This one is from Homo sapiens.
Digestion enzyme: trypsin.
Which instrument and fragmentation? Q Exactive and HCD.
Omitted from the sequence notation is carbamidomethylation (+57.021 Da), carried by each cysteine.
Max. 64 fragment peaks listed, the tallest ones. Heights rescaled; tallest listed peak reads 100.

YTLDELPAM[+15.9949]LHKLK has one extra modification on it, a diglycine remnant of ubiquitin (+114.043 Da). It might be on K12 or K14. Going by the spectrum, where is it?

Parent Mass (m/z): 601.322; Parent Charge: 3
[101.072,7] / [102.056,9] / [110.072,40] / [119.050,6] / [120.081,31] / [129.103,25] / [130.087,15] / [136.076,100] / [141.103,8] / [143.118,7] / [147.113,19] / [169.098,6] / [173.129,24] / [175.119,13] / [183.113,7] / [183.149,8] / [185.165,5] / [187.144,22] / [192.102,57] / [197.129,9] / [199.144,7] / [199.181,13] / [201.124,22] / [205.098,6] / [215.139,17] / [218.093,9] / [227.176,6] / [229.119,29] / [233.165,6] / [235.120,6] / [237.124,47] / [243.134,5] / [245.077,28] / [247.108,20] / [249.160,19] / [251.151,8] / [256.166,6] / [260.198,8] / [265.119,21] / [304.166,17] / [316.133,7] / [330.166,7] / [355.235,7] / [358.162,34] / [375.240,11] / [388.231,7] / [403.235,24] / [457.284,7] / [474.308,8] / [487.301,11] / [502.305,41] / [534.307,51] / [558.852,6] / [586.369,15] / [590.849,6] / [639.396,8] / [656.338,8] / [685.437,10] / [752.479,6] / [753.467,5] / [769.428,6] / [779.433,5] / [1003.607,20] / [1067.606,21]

Putting the modification on K12 matches y1 at 147.113 and y2 at 260.198; putting it on K14 does not. The modification lies on K12, hence YTLDELPAM[+15.9949]LHK[+114.0429]LK.

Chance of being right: 99%
Assignments: 102.056: E immonium | 110.072: H immonium | 129.103: y1-18 | 130.087: y1-17 | 136.076: Y immonium | 147.113: y1 | 237.124: a2 | 247.108: b2-18 | 260.198: y2 | 265.119: b2 | 316.133: int(PAM[+15.9949]) | 330.166: int(TLD) | 358.162: int(LDE) | 502.305: y8-64^2+ | 534.307: y8^2+ | 558.852: y9-64^2+ | 590.849: y9^2+ | 639.396: y4 | 752.479: y5 | 769.428: y12^2+ | 1003.607: y8-64 | 1067.606: y8